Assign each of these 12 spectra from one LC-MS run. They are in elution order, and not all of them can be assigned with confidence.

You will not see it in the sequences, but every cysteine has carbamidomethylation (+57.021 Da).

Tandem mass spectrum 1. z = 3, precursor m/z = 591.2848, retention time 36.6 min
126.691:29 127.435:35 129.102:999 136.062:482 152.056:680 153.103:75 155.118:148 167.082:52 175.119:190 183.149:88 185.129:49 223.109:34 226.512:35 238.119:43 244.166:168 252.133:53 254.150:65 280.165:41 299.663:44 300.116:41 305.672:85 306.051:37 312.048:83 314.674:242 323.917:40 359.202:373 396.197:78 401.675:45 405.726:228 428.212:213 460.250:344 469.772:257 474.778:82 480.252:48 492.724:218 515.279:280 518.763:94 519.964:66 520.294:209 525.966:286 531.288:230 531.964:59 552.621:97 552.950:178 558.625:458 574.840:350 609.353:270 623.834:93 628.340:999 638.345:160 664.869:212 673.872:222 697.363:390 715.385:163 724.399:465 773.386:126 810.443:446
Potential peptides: {"KTES[Phospho]PIKLS[Phospho]PATPSR": "70%", "KT[Phospho]ESPIKLS[Phospho]PATPSR": "30%"}
The doubt is over which residue is modified.
Peak identities for the first candidate:
175.119 → y1+
359.202 → y3+
460.250 → y4+
531.288 → y5+
628.340 → y6+
314.674 → y6++
518.763 → y9++
623.834 → y11++
305.672 → y6-H2O++
697.363 → y7-H3PO4+
810.443 → y8-H3PO4+
405.726 → y8-H3PO4++
469.772 → y9-H3PO4++
574.840 → y11-H3PO4++
773.386 → y14-H3PO4++
428.212 → b4-H3PO4+
638.345 → b6-H3PO4+
480.252 → b8-H2O++
558.625 → parent-H3PO4+++

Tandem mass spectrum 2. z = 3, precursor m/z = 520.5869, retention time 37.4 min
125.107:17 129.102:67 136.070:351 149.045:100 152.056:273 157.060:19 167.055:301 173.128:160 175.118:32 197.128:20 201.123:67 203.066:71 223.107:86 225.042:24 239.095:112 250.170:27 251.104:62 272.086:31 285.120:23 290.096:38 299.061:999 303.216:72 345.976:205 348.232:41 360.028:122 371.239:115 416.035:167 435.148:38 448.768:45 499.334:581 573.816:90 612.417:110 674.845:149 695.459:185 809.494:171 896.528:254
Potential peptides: {"LSDSYSNT[Phospho]LPVRK": "98%"}
Peak identities:
303.216 → y2+
499.334 → y4+
250.170 → y4++
612.417 → y5+
201.123 → b2+
129.102 → y1-H2O+
695.459 → y6-H3PO4+
348.232 → y6-H3PO4++
809.494 → y7-H3PO4+
896.528 → y8-H3PO4+
448.768 → y8-H3PO4++
573.816 → y10-H3PO4++
674.845 → y12-H3PO4++
173.128 → a2+
272.086 → int. SDS-H2O
290.096 → int. SDS

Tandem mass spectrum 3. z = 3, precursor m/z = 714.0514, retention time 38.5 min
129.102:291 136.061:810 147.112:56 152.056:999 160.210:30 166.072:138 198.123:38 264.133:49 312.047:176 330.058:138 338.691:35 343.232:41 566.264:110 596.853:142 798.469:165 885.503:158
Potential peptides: {"KS[Phospho]PSGPVKSPPLSPVGTTPVK": "50%", "KSPSGPVKS[Phospho]PPLSPVGTTPVK": "30%", "KSPS[Phospho]GPVKSPPLSPVGTTPVK": "10%"}
The doubt is over which residue is modified.
Peak identities for the first candidate:
147.112 → y1+
343.232 → y3+
798.469 → y8+
885.503 → y9+
596.853 → y12++
129.102 → y1-H2O+
198.123 → b2-H3PO4+

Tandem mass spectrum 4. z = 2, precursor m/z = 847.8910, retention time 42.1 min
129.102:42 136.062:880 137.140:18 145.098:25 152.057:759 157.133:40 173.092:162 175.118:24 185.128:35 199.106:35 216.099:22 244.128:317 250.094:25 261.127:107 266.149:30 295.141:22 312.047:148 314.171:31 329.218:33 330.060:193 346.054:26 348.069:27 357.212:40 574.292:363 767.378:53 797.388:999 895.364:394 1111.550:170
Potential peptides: {"TAALESNLPGS[Phospho]PNTSR": "90%"}
Peak identities:
175.118 → y1+
574.292 → y5+
895.364 → y8+
173.092 → b2+
244.128 → b3+
357.212 → b4+
797.388 → y8-H3PO4+
1111.550 → y11-H3PO4+
145.098 → a2+
329.218 → a4+
157.133 → int. AL-CO
185.128 → int. AL
216.099 → int. NT
314.171 → int. ALE

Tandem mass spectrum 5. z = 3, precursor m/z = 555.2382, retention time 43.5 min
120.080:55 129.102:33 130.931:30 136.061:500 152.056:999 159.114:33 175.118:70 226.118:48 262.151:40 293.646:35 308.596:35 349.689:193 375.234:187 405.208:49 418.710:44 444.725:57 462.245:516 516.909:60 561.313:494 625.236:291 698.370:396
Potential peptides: {"SS[Phospho]FHSDPQHWLSR": "35%", "SSFHS[Phospho]DPQHWLSR": "35%", "S[Phospho]SFHSDPQHWLSR": "30%"}
The doubt is over which residue is modified.
Peak identities for the first candidate:
175.118 → y1+
262.151 → y2+
375.234 → y3+
561.313 → y4+
698.370 → y5+
349.689 → y5++
462.245 → y7++
405.208 → y6-NH3++
226.118 → int. PQ
120.080 → imm F

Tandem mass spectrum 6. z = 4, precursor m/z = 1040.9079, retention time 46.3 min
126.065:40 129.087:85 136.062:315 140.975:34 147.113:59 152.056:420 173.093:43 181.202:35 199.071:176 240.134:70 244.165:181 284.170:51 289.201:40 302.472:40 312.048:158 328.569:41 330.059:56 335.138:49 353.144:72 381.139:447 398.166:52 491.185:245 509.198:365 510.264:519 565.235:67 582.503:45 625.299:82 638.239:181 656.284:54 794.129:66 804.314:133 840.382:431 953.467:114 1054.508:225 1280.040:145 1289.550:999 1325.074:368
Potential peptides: {"[Gln->pyro-Glu]-QAS[Phospho]EQENEDSMAEAPESNHPEDQETMETISQDPEHK": "85%"}
Peak identities:
147.113 → y1+
284.170 → y2+
510.264 → y4+
625.299 → y5+
840.382 → y7+
953.467 → y8+
1054.508 → y9+
1289.550 → y22++
1325.074 → y23++
381.139 → b4-H3PO4+
509.198 → b5-H3PO4+
638.239 → b6-H3PO4+
565.235 → int. PESNH

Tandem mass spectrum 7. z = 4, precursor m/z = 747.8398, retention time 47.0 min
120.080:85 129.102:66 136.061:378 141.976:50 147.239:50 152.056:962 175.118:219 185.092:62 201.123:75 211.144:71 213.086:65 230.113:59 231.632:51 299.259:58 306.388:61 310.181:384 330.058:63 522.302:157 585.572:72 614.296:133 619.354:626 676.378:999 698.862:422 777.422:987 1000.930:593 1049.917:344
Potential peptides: {"LPDSSNKIEEDRCSNS[Phospho]ADITGPSFIR": "30%", "LPDS[Phospho]SNKIEEDRCSNSADITGPSFIR": "20%", "LPDSSNKIEEDRCS[Phospho]NSADITGPSFIR": "20%", "LPDSS[Phospho]NKIEEDRCSNSADITGPSFIR": "15%"}
The doubt is over which residue is modified.
Peak identities for the first candidate:
175.118 → y1+
522.302 → y4+
619.354 → y5+
310.181 → y5++
676.378 → y6+
777.422 → y7+
211.144 → b2+
1049.917 → b18++
1000.930 → b18-H3PO4++
185.092 → int. PS
213.086 → int. PD
120.080 → imm F

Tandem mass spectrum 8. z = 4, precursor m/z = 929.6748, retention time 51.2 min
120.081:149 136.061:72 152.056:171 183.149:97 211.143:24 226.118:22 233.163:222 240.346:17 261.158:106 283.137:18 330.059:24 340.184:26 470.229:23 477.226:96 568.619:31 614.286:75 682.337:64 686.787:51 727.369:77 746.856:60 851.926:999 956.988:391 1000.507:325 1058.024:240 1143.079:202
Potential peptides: {"FLS[Phospho]AQSHSTS[Phospho]PQGLDSPLPLEGSGAHQVLHNESK": "25%", "FLSAQS[Phospho]HSTS[Phospho]PQGLDSPLPLEGSGAHQVLHNESK": "15%", "FLSAQSHS[Phospho]TS[Phospho]PQGLDSPLPLEGSGAHQVLHNESK": "15%", "FLSAQSHST[Phospho]S[Phospho]PQGLDSPLPLEGSGAHQVLHNESK": "10%"}
The doubt is over which residue is modified.
Peak identities for the first candidate:
477.226 → y4+
614.286 → y5+
727.369 → y6+
682.337 → y13++
746.856 → y14++
851.926 → y16++
956.988 → y18++
1000.507 → y19++
1058.024 → y20++
1143.079 → y22++
261.158 → b2+
233.163 → a2+
183.149 → int. PL-CO
211.143 → int. PL
226.118 → int. PQ
283.137 → int. PQG
340.184 → int. PLE
120.081 → imm F

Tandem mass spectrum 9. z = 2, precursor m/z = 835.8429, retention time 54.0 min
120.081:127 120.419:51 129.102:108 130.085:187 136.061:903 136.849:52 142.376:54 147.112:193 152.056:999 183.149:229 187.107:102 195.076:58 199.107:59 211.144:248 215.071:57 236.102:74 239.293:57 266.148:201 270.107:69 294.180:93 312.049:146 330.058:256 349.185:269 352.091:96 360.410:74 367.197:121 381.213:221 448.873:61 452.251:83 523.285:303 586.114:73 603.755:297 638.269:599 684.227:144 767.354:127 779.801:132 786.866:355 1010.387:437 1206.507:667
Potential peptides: {"LPSS[Phospho]PVY[Phospho]EDAASFK": "85%", "LPS[Phospho]SPVY[Phospho]EDAASFK": "15%"}
The doubt is over which residue is modified.
Peak identities for the first candidate:
147.112 → y1+
294.180 → y2+
381.213 → y3+
452.251 → y4+
523.285 → y5+
767.354 → y7+
1010.387 → y8+
1206.507 → y10+
603.755 → y10++
211.144 → b2+
129.102 → y1-H2O+
130.085 → y1-NH3+
638.269 → y11-H3PO4++
367.197 → b4-H3PO4+
183.149 → a2+
352.091 → int. PSS[Phospho]
684.227 → int. PVY[Phospho]ED
120.081 → imm F

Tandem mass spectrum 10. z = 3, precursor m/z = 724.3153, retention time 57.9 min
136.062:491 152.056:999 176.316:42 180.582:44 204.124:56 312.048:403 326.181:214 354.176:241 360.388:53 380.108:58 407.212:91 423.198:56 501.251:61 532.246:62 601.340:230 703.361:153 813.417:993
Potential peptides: {"GS[Phospho]GGLFS[Phospho]PSTAHVPDGALGQR": "90%"}
Peak identities:
601.340 → y6+
813.417 → y8+
407.212 → y8++
703.361 → y14++
354.176 → b5-H3PO4+
501.251 → b6-H3PO4+

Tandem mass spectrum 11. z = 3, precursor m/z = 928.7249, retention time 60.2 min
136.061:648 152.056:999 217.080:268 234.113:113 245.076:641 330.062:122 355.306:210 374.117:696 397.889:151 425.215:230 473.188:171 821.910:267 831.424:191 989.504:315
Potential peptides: unidentified

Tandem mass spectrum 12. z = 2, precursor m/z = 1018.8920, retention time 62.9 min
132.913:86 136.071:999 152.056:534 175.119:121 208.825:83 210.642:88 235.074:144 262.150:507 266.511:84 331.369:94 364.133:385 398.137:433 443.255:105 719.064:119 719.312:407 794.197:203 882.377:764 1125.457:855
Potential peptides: {"M[Oxidation]SYLTAMGADYLS[Phospho]CDSR": "90%"}
Peak identities:
175.119 → y1+
262.150 → y2+
235.074 → b2+
398.137 → b3+
719.312 → y6-H3PO4+
882.377 → y7-H3PO4+
1125.457 → y10-H3PO4+

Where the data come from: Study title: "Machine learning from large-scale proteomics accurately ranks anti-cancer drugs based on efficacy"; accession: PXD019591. The biological source of the sample is Homo sapiens. Recorded for this sample: material: cancer cell line. The enzyme used for digestion was trypsin. Spectrometer: Q Exactive Plus.